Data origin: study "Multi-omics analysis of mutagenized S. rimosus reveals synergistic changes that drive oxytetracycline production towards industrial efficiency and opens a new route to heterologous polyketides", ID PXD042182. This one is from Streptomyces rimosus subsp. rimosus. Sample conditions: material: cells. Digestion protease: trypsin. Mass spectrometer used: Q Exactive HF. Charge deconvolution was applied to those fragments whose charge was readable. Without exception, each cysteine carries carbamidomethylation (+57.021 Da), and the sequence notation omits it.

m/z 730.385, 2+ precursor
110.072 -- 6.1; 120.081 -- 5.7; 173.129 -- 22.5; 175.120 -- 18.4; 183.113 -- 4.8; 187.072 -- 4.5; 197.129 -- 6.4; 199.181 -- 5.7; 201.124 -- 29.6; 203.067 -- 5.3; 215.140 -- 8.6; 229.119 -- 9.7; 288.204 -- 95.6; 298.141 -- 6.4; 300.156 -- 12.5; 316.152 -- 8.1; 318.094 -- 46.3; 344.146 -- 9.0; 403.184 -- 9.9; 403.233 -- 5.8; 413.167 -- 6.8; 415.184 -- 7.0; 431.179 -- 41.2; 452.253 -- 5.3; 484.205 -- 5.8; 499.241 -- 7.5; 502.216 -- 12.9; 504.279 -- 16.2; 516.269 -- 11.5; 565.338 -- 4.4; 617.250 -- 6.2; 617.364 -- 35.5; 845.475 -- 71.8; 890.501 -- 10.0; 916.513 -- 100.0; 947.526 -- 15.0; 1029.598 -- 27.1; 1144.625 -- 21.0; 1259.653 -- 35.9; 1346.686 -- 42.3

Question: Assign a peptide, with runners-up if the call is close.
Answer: ISDDLADIITDLR, secure

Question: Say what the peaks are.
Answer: 173.129 = a_2 | 175.120 = y_1 | 183.113 = b_2-H2O | 187.072 = int. AD | 197.129 = int. IT-H2O | 201.124 = b_2 | 203.067 = int. SD | 215.140 = int. IT | 229.119 = int. DL | 288.204 = y_2 | 298.141 = b_3-H2O | 300.156 = int. DLA | 316.152 = b_3 | 318.094 = int. SDD | 344.146 = int. DDL | 403.184 = a_4 | 403.233 = y_3 | 413.167 = b_4-H2O | 415.184 = int. DDLA | 431.179 = b_4 | 504.279 = y_4 | 617.364 = y_5 | 845.475 = y_7 | 916.513 = y_8 | 1029.598 = y_9 | 1144.625 = y_10 | 1259.653 = y_11 | 1346.686 = y_12

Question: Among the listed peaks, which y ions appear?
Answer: y1, y2, y3, y4, y5, y7, y8, y9, y10, y11 and y12.

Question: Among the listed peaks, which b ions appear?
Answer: b2, b3 and b4.

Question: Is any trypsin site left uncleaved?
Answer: Zero missed sites.

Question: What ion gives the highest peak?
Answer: m/z 916.513 is due to y_8, that is, the last 8 residues (ADIITDLR), charge 1+.